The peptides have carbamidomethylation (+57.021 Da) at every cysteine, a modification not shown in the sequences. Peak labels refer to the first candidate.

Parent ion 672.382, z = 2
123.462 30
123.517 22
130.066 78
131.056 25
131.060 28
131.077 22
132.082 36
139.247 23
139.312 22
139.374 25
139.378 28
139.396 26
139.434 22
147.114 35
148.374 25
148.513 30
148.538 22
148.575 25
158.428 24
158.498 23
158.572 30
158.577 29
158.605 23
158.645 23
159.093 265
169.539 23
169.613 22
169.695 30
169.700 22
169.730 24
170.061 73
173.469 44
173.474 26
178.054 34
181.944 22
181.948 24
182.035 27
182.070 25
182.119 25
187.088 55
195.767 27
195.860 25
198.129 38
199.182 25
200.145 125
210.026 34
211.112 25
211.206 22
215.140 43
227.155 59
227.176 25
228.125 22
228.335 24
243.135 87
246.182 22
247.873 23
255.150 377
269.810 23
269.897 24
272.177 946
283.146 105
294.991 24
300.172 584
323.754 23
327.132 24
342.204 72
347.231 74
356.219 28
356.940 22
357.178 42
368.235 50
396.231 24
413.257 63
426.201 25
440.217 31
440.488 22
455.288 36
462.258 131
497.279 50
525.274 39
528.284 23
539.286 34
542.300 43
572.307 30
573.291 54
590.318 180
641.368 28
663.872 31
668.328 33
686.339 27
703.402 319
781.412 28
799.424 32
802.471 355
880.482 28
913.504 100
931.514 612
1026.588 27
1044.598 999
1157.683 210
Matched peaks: 147.114 [y1], 246.182 [y2], 347.231 [y3], 462.258 [y4], 590.318 [y5], 703.402 [y6], 802.471 [y7], 931.514 [y8], 1044.598 [y9], 1157.683 [y10], 300.172 [b2], 413.257 [b3], 542.300 [b4], 641.368 [b5], 572.307 [y5-H2O], 573.291 [y5-NH3], 913.504 [y8-H2O], 1026.588 [y9-H2O], 272.177 [a2], 663.872 [precursor-NH3^2], 199.182 [internal LI-CO], 215.140 [internal IE-CO], 227.176 [internal LI], 243.135 [internal IE], 342.204 [internal IEV], 356.219 [internal LIE], 357.178 [internal IQD], 455.288 [internal LIEV], 159.093 [W immonium]
Suggested sequence: WLIEVIQDTVK, 99%
Modifications: none | Calculated mass: 1342.7497 Da | Cleavages seen: 10 of 10 | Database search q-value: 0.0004 | Protein: 5-methyltetrahydrofolate:corrinoid/iron-sulfur protein co-methyltransferase (acsE, Q1PYX7) | Position in protein: 59-69

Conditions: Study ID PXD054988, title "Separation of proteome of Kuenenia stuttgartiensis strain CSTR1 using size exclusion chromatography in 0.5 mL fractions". Taxon: Candidatus Kuenenia stuttgartensis. Cell extract of the anammox bacterium Kuenenia stuttgartiensis strain CSTR1 was separated by size exclusion chromatography into 0.5 mL fractions. Each fraction and the crude extract were analysed by shotgun proteomics to map protein elution profiles. Sample conditions: run type: fraction series; strain: CSTR1; material: cell extract; extract: size exclusion fraction F18 (0.5 mL); fraction: F18. Proteins were proteolysed with trypsin. Peptides were fragmented with HCD and the spectra were recorded on Orbitrap Fusion.